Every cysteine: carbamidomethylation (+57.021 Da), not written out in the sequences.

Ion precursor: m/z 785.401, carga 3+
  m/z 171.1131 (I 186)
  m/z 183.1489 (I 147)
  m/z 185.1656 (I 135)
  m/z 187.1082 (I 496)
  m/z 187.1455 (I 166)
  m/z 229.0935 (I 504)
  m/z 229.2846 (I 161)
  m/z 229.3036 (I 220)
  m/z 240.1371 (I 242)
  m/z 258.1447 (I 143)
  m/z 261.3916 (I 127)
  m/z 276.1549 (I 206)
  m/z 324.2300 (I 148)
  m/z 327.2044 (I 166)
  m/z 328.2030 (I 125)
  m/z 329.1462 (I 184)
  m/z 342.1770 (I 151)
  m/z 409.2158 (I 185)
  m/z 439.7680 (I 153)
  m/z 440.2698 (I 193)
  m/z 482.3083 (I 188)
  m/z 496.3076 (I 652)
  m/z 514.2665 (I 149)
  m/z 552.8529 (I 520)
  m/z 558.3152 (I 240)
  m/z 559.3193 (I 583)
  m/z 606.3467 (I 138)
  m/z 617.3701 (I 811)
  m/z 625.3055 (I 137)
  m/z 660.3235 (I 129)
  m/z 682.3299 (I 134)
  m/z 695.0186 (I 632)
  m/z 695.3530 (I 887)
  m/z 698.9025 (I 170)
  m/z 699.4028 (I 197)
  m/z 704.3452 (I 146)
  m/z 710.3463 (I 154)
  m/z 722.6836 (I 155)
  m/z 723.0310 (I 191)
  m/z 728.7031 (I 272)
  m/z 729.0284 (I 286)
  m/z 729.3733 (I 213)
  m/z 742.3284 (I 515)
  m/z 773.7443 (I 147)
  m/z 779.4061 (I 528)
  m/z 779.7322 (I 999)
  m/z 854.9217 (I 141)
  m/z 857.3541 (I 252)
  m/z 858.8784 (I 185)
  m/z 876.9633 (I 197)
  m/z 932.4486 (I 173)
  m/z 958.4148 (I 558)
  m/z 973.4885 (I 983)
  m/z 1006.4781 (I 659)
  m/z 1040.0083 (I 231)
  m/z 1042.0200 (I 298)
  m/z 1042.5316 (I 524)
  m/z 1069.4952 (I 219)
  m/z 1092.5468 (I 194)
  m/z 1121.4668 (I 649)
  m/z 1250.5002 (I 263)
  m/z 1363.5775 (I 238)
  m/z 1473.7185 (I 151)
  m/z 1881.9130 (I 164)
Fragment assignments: 276.15: y2 +EK | 742.33: y6 | 857.35: y7 +D | 958.41: y8 +T | 1121.47: y9 +Y | 1250.50: y10 +E | 1363.58: y11 +L | 973.49: y16(2+) | 1042.02: y17(2+) +H | 695.02: y17(3+) | 1092.55: y18(2+) +T | 728.70: y18(3+) | 171.11: b2 +GL | 409.22: b4 +TH | 439.77: b8(2+) | 496.31: b9(2+) +L | 552.85: b10(2+) +L | 617.37: b11(2+) +E | 698.90: b12(2+) +Y | 1040.01: b18(2+) | 258.14: y2-H2O | 779.41: precursor-H2O(3+) | 779.73: precursor-NH3(3+) | 695.35: y17(3+) iso1 | 699.40: b12(2+) iso1
Ranked matches: {"GLTHSIRLLLEYTDSSYEEK": "99%"}
Chemical formula: C104H164N26O36 | Share of listed intensity explained: 56% | Bonds covered: 11 of 19 | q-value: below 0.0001 | Source protein: Glutathione S-transferase Mu 3 (Gstm3, P19639) | Order not fixed by the main ion series: G1-L2, S5-L8, S15-E18, E19-K20

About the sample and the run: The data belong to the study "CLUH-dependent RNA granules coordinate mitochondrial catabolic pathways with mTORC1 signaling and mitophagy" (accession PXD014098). Origin (species): Mus musculus. Experimental condition: material: primary hepatocytes; genotype: liver-specific Cluh knockout. Cleavage enzyme: trypsin. Fragment spectra were generated by HCD and measured on Q Exactive.